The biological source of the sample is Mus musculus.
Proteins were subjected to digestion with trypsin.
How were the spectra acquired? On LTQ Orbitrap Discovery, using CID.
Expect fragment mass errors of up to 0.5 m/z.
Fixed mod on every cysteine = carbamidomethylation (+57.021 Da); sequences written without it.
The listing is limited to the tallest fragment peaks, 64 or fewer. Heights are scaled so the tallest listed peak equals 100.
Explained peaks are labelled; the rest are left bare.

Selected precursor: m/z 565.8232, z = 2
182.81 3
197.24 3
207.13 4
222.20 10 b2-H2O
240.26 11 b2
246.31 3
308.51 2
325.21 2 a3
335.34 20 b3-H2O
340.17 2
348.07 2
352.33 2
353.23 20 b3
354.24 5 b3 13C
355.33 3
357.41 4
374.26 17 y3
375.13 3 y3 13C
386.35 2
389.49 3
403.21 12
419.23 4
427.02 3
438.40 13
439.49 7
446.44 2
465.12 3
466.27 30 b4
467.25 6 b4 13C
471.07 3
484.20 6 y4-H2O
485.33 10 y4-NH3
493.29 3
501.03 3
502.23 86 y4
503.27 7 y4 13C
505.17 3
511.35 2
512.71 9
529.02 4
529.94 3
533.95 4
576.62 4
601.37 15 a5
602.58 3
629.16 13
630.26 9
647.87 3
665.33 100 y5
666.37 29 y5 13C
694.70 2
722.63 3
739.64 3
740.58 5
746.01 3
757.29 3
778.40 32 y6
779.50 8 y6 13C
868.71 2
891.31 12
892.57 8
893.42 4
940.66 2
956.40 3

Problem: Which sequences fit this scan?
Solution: (pyro)-QKLLYQQAR
Certainty: firm

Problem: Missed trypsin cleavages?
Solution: Uncut after K2; total 1.

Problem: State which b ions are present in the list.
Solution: b2, b3 and b4.

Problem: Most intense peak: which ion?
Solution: m/z 665.33 is labelled y5, which refers to the last 5 residues (YQQAR), charge 1+.

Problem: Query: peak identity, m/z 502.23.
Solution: m/z 502.23: y4, the last 4 residues (QQAR), charge 1+.